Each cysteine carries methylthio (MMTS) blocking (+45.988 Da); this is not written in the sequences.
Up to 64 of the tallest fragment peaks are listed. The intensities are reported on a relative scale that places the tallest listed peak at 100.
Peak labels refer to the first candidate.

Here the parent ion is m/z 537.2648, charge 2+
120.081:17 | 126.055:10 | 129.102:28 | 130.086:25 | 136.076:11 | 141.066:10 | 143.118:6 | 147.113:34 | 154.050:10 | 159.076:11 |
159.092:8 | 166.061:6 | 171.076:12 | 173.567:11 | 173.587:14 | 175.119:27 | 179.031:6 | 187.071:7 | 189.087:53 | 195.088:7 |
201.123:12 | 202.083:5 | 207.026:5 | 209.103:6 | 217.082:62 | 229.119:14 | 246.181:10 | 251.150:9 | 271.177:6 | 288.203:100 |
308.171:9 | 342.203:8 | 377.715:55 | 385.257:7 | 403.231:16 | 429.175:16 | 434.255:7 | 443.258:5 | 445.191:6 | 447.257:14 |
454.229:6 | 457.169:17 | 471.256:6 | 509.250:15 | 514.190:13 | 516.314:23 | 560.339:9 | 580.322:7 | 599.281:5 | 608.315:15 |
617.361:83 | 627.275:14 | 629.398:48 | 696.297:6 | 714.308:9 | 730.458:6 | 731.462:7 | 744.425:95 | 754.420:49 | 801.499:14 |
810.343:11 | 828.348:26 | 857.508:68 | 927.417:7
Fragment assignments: y1-H2O (129.102) | y1-NH3 (130.086) | y1 (147.113) | a2 (179.031) | b2 (207.026) | y2 (246.181) | int(IHG) (308.171) | y7(2+) (377.715) | a4 (429.175) | y8(2+) (434.255) | y4 (447.257) | b4 (457.169) | b5 (514.190) | y5 (560.339) | a6 (599.281) | y6 (617.361) | b6 (627.275) | b7-H2O (696.297) | b7 (714.308) | y7 (754.420) | b8-H2O (810.343) | b8 (828.348) | b9 (927.417)
Suggested sequence: GCIHGLSNVK
Match probability: 0.99
Also possible: nothing close
PTMs: only the fixed ones | Intensity explained: 37% | Source protein: Isocitrate dehydrogenase [NADP], mitochondrial (Idh2, P54071) | Position in protein: 417-426 | Protein's organism: Mus musculus | Observed mass: 1072.515 Da | Peptide ends: one end was not made by the enzyme | Order not shown by the fragments: G1-C2

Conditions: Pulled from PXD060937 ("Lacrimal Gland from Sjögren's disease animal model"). The sample was taken from Mus musculus. Lacrimal glands lysed in 8 M urea buffer, sonicated; 200 µg protein digested with trypsin/Lys-C on S-Trap; nanoLC (C18, 120 min gradient) on Orbitrap Fusion, DDA top-20 HCD, label-free quantitation. Sample details: material: lacrimal gland; strain: NOR/LtJ (NOD-derived); health: Sjögren's disease model (dry eye); time: 38 weeks of age; extract: urea lysate, S-Trap tryptic digest. The protease here was trypsin. Instrument: Orbitrap Fusion ETD, HCD.